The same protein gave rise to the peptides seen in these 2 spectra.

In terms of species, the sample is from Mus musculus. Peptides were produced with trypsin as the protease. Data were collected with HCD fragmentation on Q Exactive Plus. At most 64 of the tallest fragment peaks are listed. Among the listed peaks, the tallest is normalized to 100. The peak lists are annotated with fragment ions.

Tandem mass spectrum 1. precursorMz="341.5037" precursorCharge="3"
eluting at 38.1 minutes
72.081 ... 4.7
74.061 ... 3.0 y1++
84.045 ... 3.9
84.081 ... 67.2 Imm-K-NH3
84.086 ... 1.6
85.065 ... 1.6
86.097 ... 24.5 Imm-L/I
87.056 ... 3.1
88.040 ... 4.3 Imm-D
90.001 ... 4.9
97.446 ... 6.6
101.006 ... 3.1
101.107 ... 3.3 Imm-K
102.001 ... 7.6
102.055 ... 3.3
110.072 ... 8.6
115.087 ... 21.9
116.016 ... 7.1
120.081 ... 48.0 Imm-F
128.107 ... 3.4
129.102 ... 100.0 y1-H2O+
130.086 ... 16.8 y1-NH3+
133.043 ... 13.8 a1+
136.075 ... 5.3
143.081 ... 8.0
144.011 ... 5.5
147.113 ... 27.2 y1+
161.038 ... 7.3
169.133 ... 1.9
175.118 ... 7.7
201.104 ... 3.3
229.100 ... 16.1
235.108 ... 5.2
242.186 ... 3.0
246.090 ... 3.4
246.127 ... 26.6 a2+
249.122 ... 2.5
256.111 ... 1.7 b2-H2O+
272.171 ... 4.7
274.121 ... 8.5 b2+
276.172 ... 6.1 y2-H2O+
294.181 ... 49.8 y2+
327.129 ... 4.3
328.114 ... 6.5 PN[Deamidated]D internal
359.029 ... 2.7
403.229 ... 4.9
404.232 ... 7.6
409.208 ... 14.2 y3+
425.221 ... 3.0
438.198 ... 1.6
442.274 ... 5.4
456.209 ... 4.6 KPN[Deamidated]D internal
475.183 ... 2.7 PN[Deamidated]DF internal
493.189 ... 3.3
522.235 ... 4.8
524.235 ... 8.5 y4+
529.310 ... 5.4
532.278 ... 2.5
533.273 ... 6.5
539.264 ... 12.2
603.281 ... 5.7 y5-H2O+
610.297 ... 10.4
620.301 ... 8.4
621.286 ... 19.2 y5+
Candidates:
#1 C[Carbamidomethyl]IKPN[Deamidated]DFK [99%]

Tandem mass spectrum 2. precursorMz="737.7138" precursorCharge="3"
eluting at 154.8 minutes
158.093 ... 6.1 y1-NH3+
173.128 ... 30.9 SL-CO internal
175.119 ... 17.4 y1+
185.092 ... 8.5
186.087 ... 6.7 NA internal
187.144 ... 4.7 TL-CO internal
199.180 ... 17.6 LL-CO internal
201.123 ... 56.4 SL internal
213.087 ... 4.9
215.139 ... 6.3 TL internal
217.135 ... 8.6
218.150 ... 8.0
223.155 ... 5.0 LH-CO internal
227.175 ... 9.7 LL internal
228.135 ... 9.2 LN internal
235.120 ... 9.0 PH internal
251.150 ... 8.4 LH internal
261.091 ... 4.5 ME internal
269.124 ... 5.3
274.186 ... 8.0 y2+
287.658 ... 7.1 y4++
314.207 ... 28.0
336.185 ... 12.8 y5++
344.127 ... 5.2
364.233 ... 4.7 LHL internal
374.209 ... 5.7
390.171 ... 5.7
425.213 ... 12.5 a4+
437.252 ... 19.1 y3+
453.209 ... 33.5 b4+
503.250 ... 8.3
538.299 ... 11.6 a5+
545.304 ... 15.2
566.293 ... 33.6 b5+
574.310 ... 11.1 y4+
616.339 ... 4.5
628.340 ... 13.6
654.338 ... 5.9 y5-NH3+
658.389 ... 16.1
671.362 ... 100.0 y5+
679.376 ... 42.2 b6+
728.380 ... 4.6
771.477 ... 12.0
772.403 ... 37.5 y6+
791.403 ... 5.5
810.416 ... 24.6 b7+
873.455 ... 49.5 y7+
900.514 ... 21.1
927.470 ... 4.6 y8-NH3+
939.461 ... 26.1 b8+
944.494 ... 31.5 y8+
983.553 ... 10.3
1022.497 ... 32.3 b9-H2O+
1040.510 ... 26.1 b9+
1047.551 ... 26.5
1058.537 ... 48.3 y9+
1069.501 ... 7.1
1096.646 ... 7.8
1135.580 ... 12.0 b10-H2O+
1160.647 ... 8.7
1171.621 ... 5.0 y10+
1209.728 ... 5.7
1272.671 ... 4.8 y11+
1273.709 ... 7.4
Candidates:
#1 N[Deamidated]SLHLLMETLNATTPHYVR [98%]

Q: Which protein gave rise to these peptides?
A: Unconventional myosin-Va (Myo5a, Q99104).